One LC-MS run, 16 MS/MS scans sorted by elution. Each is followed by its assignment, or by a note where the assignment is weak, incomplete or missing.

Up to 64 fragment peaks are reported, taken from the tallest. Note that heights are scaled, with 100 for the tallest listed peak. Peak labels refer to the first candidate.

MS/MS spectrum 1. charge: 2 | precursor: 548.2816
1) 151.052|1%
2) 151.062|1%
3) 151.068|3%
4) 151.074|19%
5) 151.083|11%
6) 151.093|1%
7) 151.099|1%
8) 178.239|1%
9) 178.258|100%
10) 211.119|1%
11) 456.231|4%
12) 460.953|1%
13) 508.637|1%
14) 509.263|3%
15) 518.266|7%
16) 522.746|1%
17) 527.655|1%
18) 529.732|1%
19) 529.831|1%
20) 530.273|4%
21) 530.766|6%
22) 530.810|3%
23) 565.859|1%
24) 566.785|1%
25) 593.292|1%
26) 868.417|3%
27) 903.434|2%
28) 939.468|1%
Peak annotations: {"211.12": "b2-NH3", "456.23": "y4", "593.29": "y5", "868.42": "y7", "903.43": "b8-H2O"}
Candidates:
1) ARFQHGHSR: probable, 90%
Chemical formula: C46H70N20O12
Bonds covered: 3 of 8
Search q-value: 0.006
Source protein: Leukocyte receptor cluster member 8 (LENG8, Q96PV6)
Organism: Homo sapiens
Observed mass: 1094.549 Da

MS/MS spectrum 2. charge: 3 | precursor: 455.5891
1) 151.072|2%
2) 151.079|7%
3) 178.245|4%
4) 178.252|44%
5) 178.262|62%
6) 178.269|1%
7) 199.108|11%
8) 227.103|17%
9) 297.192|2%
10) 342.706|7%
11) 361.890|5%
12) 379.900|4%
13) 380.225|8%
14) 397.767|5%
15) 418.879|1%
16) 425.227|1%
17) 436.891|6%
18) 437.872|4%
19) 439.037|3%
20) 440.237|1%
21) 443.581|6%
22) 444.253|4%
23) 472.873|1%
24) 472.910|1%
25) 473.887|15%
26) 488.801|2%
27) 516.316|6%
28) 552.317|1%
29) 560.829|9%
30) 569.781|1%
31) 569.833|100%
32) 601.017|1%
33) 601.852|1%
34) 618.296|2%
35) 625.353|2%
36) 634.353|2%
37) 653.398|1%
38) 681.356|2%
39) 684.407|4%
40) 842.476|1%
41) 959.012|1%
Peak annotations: {"199.11": "a2", "227.10": "b2", "297.19": "int(PAK)", "342.71": "y7++", "380.23": "y12+++", "425.23": "b9++", "516.32": "y5", "552.32": "int(PAKSAP)", "560.83": "y12-H2O++", "569.83": "y12++", "601.85": "b12++", "625.35": "y13-H2O++", "634.35": "y13++", "681.36": "b7", "684.41": "y7", "842.48": "y9"}
Candidates:
1) PEPAKSAPAPKKGS: probable, 90%
Chemical formula: C60H101N17O19
Bonds covered: 6 of 13
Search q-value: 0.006
Observed mass: 1363.745 Da

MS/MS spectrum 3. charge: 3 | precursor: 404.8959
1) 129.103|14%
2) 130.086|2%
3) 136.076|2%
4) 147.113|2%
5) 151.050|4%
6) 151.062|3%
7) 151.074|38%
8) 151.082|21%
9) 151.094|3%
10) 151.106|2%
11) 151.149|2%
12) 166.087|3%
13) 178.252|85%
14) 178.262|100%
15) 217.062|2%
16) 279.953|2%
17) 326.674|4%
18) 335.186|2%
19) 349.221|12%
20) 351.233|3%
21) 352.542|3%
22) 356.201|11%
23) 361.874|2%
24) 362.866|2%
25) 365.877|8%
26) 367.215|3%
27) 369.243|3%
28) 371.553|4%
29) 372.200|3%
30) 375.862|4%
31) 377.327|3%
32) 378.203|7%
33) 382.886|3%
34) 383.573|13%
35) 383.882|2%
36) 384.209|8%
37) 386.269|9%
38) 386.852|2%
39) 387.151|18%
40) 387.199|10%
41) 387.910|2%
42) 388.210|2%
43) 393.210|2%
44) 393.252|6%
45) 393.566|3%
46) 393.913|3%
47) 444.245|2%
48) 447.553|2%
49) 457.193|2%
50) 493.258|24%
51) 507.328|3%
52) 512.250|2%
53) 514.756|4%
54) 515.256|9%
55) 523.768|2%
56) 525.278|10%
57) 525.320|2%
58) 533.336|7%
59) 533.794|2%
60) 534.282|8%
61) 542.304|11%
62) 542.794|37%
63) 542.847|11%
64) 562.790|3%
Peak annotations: none
Candidates: unknown
Observed mass: 1211.666 Da

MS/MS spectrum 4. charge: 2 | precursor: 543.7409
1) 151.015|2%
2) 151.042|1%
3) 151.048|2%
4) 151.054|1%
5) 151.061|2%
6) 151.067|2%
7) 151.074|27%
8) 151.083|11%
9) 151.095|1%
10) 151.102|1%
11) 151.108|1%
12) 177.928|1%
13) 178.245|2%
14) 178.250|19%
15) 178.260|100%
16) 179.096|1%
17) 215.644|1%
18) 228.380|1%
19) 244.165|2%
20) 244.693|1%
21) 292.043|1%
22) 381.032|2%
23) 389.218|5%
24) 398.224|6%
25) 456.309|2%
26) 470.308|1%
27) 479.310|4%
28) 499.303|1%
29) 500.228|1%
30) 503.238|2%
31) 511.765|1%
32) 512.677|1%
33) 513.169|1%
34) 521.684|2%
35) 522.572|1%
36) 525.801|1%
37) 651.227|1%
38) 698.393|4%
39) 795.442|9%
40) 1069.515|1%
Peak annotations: none
Candidates: unknown
Observed mass: 1085.467 Da

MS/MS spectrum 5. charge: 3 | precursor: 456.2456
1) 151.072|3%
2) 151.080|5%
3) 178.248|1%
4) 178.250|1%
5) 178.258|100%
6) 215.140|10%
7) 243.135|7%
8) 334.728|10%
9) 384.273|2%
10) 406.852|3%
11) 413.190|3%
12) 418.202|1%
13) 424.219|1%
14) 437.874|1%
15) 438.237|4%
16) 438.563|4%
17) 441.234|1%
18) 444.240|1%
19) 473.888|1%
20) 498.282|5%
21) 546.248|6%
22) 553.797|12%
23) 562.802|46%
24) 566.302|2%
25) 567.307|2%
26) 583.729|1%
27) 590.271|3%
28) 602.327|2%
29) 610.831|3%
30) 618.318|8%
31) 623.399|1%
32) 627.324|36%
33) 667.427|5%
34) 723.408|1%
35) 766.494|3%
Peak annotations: none
Candidates: not identified
Observed mass: 1365.715 Da

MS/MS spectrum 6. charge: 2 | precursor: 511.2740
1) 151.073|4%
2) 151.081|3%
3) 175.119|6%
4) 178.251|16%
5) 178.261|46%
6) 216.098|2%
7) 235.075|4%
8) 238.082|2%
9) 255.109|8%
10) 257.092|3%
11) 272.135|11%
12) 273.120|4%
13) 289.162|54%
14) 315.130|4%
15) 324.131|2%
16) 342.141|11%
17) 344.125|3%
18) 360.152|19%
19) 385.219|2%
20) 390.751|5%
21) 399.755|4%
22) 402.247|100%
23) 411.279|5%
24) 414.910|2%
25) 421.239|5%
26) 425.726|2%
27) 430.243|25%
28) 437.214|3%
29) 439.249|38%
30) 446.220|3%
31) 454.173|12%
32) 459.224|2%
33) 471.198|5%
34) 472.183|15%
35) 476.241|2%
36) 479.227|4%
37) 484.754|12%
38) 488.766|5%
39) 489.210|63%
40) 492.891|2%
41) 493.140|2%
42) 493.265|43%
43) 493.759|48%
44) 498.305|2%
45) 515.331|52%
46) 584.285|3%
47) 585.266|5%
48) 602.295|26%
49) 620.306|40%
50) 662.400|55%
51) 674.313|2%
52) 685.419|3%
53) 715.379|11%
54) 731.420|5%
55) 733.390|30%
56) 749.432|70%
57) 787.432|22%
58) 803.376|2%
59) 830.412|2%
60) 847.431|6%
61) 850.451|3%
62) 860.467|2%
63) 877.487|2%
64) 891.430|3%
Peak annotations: none
Candidates: unassigned
Observed mass: 1020.533 Da

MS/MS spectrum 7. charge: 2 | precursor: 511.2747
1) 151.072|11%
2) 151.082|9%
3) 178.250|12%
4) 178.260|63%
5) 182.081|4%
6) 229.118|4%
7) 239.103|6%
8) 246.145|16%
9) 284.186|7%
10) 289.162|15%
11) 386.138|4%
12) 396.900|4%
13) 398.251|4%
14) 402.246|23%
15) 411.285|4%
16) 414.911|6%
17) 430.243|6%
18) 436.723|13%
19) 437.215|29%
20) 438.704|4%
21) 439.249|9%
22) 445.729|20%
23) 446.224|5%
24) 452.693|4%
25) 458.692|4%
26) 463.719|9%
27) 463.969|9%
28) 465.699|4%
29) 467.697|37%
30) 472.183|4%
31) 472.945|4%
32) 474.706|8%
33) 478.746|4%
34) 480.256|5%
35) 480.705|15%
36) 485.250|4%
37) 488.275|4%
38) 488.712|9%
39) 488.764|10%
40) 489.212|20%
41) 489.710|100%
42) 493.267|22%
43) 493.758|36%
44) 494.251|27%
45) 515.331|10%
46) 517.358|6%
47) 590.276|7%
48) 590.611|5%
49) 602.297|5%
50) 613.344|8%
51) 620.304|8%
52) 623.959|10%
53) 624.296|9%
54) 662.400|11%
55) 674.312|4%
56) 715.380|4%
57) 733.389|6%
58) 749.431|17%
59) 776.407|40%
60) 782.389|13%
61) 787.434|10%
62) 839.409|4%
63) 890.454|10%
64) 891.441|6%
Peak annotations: {"229.12": "y2-NH3", "246.15": "y2", "398.25": "b4", "436.72": "b8-H2O++", "437.22": "b8-NH3++", "445.73": "b8++", "613.34": "b6", "624.30": "y5", "776.41": "b7", "890.45": "b8"}
Candidates:
1) GRIANTYNL: uncertain, 60%
Observed mass: 1020.535 Da

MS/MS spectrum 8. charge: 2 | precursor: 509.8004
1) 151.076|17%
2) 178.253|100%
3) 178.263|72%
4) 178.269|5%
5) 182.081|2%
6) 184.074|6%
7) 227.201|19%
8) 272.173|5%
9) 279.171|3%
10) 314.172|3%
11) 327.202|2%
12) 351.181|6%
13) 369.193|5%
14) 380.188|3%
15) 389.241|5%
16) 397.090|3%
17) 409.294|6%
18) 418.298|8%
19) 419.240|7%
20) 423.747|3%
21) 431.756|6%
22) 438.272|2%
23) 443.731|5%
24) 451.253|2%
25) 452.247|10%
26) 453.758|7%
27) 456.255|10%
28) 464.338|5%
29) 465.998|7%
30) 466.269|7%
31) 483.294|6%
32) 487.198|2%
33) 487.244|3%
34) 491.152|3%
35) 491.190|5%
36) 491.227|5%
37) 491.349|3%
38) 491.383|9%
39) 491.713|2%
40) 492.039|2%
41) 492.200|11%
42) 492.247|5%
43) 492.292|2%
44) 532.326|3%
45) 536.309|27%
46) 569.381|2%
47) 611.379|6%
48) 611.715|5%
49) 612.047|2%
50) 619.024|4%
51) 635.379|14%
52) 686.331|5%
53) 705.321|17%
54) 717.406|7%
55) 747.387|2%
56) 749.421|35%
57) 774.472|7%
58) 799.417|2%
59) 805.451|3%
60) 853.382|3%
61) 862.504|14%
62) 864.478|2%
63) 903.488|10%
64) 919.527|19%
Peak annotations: {"327.20": "int(LNV)", "389.24": "y3", "431.76": "y7++", "466.27": "b5-NH3", "483.29": "b5", "536.31": "y4", "635.38": "y5", "749.42": "y6", "862.50": "y7", "919.53": "y8"}
Candidates:
1) VGLNVFLEK: secure, 99%
Chemical formula: C48H79N11O13
Bonds covered: 6 of 8
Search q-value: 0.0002
Source protein: Signal recognition particle 19 kDa protein (SRP19, P09132)
Organism: Homo sapiens
Observed mass: 1017.586 Da

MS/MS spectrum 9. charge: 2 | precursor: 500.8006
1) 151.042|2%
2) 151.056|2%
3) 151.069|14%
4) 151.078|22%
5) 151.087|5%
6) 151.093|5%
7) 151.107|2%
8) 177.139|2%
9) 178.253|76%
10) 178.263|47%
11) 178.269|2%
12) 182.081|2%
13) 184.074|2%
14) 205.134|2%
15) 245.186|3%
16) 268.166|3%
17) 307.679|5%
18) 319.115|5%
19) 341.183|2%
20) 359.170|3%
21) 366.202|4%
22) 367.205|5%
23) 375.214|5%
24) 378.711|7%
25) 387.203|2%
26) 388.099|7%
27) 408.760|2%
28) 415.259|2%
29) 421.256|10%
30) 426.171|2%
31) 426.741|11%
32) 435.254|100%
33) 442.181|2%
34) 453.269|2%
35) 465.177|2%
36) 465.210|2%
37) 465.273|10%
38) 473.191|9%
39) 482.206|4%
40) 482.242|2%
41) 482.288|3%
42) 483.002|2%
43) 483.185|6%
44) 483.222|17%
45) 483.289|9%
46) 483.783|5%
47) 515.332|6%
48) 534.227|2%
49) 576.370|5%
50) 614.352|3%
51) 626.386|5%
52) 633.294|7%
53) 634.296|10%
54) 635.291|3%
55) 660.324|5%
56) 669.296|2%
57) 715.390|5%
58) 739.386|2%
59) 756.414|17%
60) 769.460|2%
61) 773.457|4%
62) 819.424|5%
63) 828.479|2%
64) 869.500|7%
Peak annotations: {"245.19": "y2", "375.21": "b3", "378.71": "b7++", "426.74": "b8-NH3++", "435.25": "b8++", "626.39": "y6", "739.39": "b7-NH3", "756.41": "b7", "773.46": "y7", "869.50": "b8"}
Candidates:
1) ARFPGNLLL: probable, 85%
Chemical formula: C47H77N13O11
Bonds covered: 4 of 8
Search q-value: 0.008
Source protein: TRPM8 channel-associated factor 1 (TCAF1, Q9Y4C2)
Organism: Homo sapiens
Observed mass: 999.587 Da

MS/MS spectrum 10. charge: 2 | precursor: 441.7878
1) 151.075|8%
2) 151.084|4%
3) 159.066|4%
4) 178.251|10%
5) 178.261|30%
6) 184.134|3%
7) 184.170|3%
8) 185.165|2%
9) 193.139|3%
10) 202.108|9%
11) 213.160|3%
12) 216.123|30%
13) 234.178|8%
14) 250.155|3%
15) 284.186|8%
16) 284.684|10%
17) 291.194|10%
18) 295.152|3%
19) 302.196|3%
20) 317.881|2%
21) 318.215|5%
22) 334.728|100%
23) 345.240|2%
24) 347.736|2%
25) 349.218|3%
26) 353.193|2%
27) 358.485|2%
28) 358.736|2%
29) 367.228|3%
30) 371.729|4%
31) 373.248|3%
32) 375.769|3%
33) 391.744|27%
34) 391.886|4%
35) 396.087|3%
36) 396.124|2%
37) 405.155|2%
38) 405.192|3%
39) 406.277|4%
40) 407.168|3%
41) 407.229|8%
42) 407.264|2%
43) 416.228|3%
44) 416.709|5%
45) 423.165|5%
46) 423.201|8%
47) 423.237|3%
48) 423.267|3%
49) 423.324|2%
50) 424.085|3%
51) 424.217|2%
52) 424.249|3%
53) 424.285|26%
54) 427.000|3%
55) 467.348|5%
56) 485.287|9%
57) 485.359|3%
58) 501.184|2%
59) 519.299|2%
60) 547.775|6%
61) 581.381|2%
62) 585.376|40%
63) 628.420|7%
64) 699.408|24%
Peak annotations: none
Candidates: unknown
Observed mass: 881.561 Da

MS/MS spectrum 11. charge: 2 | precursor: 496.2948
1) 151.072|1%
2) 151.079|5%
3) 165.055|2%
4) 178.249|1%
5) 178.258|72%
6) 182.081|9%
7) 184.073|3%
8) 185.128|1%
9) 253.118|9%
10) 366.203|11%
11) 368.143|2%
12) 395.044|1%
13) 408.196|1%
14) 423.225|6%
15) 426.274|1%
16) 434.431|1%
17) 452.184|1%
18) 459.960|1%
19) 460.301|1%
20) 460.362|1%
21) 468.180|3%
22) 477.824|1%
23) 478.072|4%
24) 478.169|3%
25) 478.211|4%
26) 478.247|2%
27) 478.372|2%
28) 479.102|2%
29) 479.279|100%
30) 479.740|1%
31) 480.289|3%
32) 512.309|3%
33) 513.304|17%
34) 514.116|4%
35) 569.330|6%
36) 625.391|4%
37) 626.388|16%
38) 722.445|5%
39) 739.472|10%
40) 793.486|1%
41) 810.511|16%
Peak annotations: {"182.08": "y1", "185.13": "int(LA)", "253.12": "y2", "366.20": "y3", "513.30": "b5", "626.39": "b6", "722.45": "b7-NH3", "739.47": "b7", "793.49": "b8-NH3", "810.51": "b8"}
Candidates:
1) VVSNILLAY: uncertain, 60%
2) LLQASILAY: outside chance, 10%
3) LTAINLLAY: outside chance, 5%
More than one peptide fits the precursor and some of the fragments.
Observed mass: 990.575 Da

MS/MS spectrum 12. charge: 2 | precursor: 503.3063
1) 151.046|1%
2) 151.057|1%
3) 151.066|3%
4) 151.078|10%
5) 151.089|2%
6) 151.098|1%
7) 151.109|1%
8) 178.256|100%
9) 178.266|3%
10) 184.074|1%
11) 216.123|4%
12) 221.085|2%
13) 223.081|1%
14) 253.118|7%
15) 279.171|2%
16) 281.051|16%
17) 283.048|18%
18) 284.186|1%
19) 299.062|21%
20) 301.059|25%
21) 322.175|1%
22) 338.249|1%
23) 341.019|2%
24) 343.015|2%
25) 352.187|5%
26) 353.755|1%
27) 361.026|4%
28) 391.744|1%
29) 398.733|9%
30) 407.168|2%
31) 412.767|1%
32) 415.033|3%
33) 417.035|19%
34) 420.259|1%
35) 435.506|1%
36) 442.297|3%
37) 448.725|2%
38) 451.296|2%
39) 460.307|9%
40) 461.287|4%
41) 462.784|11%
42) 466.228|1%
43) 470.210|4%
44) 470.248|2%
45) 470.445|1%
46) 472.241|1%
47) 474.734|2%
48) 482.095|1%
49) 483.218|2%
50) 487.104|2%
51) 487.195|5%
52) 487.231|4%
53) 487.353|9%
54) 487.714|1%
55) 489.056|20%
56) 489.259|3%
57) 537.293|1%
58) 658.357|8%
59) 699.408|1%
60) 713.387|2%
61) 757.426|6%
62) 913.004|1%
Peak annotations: none
Candidates: unassigned
Observed mass: 1004.598 Da

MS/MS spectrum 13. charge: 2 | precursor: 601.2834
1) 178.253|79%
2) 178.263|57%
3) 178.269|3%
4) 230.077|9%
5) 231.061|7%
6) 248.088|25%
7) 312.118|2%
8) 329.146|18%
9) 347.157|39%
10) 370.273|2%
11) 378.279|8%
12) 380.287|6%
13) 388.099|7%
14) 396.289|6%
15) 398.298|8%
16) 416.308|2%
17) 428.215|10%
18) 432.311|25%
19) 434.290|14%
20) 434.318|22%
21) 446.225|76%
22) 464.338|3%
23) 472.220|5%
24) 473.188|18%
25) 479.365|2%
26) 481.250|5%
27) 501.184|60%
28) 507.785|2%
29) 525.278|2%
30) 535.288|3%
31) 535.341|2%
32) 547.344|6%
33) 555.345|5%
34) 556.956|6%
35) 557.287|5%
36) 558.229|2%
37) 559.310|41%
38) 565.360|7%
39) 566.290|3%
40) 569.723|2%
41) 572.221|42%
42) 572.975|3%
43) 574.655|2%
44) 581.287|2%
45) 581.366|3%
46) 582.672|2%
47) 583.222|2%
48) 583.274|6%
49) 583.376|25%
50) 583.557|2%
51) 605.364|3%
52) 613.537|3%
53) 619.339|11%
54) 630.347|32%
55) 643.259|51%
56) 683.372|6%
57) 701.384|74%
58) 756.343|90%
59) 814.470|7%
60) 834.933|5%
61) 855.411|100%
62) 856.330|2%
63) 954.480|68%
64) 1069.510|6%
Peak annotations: {"230.08": "y2-H2O", "231.06": "y2-NH3", "248.09": "y2", "329.15": "y3-H2O", "347.16": "y3", "388.10": "b3", "428.22": "y4-H2O", "446.23": "y4", "473.19": "a4", "501.18": "b4", "559.31": "y5", "572.22": "b5", "630.35": "y6", "643.26": "b6", "683.37": "y7-H2O", "701.38": "y7", "756.34": "b7", "814.47": "y8", "855.41": "b8", "954.48": "b9", "1069.51": "b10"}
Candidates:
1) [+42.0106]-DDDIAALVVDN: secure, 99%
Chemical formula: C50H80N12O22
Bonds covered: 8 of 10
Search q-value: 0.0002
Source protein: Actin, cytoplasmic 1 (ACTB, P60709)
Organism: Homo sapiens
Observed mass: 1200.552 Da

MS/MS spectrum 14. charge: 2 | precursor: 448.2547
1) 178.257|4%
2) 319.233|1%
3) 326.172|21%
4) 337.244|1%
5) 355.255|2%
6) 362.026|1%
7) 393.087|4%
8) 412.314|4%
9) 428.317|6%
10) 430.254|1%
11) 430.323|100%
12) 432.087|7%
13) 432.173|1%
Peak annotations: none
Candidates: unidentified
Observed mass: 894.495 Da

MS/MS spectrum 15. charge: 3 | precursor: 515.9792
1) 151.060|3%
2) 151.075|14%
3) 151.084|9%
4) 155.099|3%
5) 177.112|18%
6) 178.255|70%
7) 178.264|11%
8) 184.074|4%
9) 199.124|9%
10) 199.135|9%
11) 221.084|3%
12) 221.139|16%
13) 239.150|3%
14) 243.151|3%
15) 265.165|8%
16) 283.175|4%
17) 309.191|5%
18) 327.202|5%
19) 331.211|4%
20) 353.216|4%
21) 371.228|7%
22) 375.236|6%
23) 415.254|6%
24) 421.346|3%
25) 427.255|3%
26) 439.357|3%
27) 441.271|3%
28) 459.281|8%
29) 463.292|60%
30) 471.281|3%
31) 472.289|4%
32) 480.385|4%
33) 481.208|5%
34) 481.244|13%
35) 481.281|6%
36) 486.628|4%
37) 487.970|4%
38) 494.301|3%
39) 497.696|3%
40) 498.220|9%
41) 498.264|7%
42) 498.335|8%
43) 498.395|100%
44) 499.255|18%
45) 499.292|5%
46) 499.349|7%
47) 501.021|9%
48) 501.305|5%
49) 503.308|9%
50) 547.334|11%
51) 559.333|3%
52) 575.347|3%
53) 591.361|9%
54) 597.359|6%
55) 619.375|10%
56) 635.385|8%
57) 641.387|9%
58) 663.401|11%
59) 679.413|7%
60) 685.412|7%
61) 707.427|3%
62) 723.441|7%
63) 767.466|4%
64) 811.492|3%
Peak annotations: none
Candidates: unassigned
Observed mass: 1544.916 Da

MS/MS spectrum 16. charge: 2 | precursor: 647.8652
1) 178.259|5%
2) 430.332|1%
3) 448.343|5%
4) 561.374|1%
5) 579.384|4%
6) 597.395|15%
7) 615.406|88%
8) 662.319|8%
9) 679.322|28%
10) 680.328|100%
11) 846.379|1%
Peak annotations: none
Candidates: unassigned
Observed mass: 1293.716 Da

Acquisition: The sample comes from Homo sapiens. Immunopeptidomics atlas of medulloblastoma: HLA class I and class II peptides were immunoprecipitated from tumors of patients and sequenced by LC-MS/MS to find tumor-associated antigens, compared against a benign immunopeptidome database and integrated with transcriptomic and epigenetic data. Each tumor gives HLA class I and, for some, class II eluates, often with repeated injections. The sample: material: brain tumor tissue; clinical group: medulloblastoma; extract: HLA class I immunoprecipitation (W6/32). Protease treatment was omitted before the peptides were measured. Peptides were fragmented with CID and the spectra were recorded on Orbitrap Fusion Lumos.